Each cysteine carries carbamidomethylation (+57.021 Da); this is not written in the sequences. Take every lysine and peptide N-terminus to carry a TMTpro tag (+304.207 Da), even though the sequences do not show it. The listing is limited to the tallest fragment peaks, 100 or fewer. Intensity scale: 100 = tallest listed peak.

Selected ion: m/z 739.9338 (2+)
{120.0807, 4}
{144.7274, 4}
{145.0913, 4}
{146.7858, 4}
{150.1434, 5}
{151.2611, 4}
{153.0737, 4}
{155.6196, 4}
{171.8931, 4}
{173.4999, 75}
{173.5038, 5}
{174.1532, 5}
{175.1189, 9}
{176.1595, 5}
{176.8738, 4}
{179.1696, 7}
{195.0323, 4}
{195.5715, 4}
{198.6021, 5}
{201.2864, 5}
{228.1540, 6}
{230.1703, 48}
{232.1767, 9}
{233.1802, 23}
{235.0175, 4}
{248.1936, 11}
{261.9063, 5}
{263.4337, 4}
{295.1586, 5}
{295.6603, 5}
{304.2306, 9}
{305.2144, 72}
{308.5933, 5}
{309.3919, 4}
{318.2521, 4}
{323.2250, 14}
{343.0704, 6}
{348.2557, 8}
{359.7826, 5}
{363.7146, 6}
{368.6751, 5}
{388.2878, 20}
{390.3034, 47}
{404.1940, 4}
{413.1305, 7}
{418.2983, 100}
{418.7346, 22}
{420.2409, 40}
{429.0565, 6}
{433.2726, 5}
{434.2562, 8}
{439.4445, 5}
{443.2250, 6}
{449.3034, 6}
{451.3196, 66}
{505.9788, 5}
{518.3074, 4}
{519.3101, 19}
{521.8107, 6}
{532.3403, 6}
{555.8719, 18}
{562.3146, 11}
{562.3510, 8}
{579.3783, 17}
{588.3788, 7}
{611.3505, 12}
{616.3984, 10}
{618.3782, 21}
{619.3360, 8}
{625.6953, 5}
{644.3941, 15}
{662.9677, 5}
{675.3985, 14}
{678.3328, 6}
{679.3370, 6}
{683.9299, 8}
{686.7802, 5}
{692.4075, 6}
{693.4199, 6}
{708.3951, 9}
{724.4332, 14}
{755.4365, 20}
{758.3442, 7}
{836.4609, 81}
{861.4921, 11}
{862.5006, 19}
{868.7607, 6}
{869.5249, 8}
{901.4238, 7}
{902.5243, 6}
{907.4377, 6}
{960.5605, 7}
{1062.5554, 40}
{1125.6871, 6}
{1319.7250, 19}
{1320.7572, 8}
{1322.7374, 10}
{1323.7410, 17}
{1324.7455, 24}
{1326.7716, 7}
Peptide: DVVHLCK [high, 99%]
Matched intensity: 22% | Taxon: Rattus norvegicus
Matched peaks: cleaved tag = 305.2144, y1 = 451.3196, b1 = 420.2409, b3 = 618.3782, b4 = 755.4365, b2 = 519.3101, y3 = 724.4332, y2 = 611.3505, y4 = 861.4921, y5 = 960.5605, y6-NH3++ = 521.8107

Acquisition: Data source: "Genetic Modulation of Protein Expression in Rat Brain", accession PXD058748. Sample source (organism): Rattus norvegicus. Recorded for this sample: material: whole brain. Protein digestion was performed with trypsin. Fragmentation was carried out by HCD, with Orbitrap Fusion as the instrument.